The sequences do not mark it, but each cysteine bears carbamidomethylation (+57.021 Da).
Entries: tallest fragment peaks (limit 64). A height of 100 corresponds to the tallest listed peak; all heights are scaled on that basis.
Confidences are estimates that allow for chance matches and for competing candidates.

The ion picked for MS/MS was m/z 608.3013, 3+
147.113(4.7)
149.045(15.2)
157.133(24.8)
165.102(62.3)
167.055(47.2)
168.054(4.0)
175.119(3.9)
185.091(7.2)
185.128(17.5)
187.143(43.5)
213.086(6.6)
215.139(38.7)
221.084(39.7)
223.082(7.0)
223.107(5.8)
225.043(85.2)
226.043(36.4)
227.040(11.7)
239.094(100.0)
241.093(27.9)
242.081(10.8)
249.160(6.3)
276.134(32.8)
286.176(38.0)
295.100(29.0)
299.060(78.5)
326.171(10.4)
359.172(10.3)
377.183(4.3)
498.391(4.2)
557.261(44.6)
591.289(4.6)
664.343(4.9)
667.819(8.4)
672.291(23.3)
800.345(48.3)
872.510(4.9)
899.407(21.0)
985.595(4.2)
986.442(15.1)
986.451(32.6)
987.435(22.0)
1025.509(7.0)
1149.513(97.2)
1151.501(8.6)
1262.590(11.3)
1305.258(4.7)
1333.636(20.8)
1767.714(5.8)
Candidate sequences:
1. FQTIAIYSVQDHNMR (99%)
Modified residues: none
Formula: C80H123N23O24S
Calculated monoisotopic mass: 1821.8832 Da
Explained intensity: 32%
Backbone bonds with an ion: 11 of 14
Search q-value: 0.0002
Species: Caenorhabditis elegans
Order taken from the database: F1-Q2, H12-M14
Peak labels:
147.113(4.7) = ?
149.045(15.2) = ?
157.133(24.8) = ?
165.102(62.3) = ?
167.055(47.2) = ?
168.054(4.0) = ?
175.119(3.9) = y1
185.091(7.2) = ?
185.128(17.5) = ?
187.143(43.5) = ?
213.086(6.6) = ?
215.139(38.7) = ?
221.084(39.7) = ?
223.082(7.0) = ?
223.107(5.8) = ?
225.043(85.2) = ?
226.043(36.4) = ?
227.040(11.7) = ?
239.094(100.0) = ?
241.093(27.9) = ?
242.081(10.8) = ?
249.160(6.3) = ?
276.134(32.8) = b2
286.176(38.0) = TIA internal
295.100(29.0) = ?
299.060(78.5) = ?
326.171(10.4) = ?
359.172(10.3) = b3-H2O
377.183(4.3) = b3
498.391(4.2) = ?
557.261(44.6) = y4
591.289(4.6) = ?
664.343(4.9) = ?
667.819(8.4) = ?
672.291(23.3) = y5
800.345(48.3) = y6
872.510(4.9) = ?
899.407(21.0) = y7
985.595(4.2) = ?
986.442(15.1) = ?
986.451(32.6) = y8
987.435(22.0) = ?
1025.509(7.0) = ?
1149.513(97.2) = y9
1151.501(8.6) = ?
1262.590(11.3) = y10
1305.258(4.7) = ?
1333.636(20.8) = y11
1767.714(5.8) = ?

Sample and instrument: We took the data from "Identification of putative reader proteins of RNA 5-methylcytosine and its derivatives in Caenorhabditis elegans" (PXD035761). The sample was obtained from Caenorhabditis elegans. RNA pulldown study to find proteins that read 5-methylcytosine (m5C) and its oxidised derivatives (hm5C, hm5Cm, f5C) in C. elegans. Biotinylated RNA baits carrying modified cytosines in single-strand, double-strand and loop contexts were incubated with whole-worm lysates from gravid adults, with beads-only and unmodified-C baits as controls, in biological triplicate. The sample: material: whole worm lysate, RNA bait pulldown; time: gravid adult; medium: NGM plates with E. coli HB101. Proteolytic enzyme: trypsin. Tandem mass spectra were obtained on Q Exactive. Peaks come from MaxQuant's processed lists, in which most multiply charged fragments are given as 1+.